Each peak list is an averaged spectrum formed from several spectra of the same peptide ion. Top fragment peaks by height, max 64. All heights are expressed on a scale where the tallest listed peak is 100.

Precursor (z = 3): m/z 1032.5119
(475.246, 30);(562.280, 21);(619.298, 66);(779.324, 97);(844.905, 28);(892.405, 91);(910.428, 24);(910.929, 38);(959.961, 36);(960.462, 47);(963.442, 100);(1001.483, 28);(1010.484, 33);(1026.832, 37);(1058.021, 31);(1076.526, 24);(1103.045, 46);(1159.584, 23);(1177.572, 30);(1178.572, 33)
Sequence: VDASC[Carbamidomethyl]STFILVHSSLAMVTIALC[Carbamidomethyl]GSEAQK
Probability correct: 90%
Modifications: carbamidomethylation on C5 and carbamidomethylation on C23
Matched intensity: 88%
Backbone bonds with an ion: 11 of 28
Fragment ions:
(475.246, 30) y4;(562.280, 21) y5;(619.298, 66) y6;(779.324, 97) y7;(844.905, 28) b16++;(892.405, 91) y8;(910.428, 24) b17++;(910.929, 38) b17++ isotope;(959.961, 36) b18++;(960.462, 47) b18++ isotope;(963.442, 100) y9;(1001.483, 28) y19++;(1010.484, 33) b19++;(1026.832, 37) precursor-NH3+++;(1058.021, 31) unknown;(1076.526, 24) y10;(1103.045, 46) unknown;(1159.584, 23) unknown;(1177.572, 30) y11;(1178.572, 33) y11 isotope

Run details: Sample species: Zea mays. For these spectra the fragmentation method was CID.